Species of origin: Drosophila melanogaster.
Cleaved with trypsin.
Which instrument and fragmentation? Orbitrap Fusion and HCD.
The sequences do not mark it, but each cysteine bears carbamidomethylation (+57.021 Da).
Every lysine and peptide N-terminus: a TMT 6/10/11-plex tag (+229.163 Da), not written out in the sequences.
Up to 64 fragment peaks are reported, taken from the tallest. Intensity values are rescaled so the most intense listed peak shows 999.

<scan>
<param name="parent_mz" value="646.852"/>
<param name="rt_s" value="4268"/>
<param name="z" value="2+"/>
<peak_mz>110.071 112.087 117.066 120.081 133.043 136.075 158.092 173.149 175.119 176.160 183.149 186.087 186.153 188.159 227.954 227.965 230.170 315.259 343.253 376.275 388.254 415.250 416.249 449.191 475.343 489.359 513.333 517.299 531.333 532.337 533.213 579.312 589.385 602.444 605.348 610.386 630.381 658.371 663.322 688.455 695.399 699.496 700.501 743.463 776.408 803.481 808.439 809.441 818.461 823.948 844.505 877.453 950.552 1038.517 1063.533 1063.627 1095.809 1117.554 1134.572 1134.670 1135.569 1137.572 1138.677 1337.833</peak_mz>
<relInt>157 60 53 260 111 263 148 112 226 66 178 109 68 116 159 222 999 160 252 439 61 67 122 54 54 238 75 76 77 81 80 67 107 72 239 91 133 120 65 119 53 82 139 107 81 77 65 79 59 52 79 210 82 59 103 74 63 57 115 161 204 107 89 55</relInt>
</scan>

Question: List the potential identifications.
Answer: WTILTGGCR
Probability correct: 0.99

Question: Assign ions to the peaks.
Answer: 112.087 -> imm(R-NH3); 133.043 -> imm(C(cam)); 158.092 -> y1-NH3; 175.119 -> y1; 230.170 -> tag ion; 388.254 -> a1; 416.249 -> b1; 449.191 -> y4; 517.299 -> b2; 533.213 -> y5-NH3; 630.381 -> b3; 663.322 -> y6; 743.463 -> b4; 776.408 -> y7; 844.505 -> b5; 877.453 -> y8

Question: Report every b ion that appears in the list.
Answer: b1, b2, b3, b4 and b5.

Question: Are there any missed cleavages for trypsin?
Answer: It has none.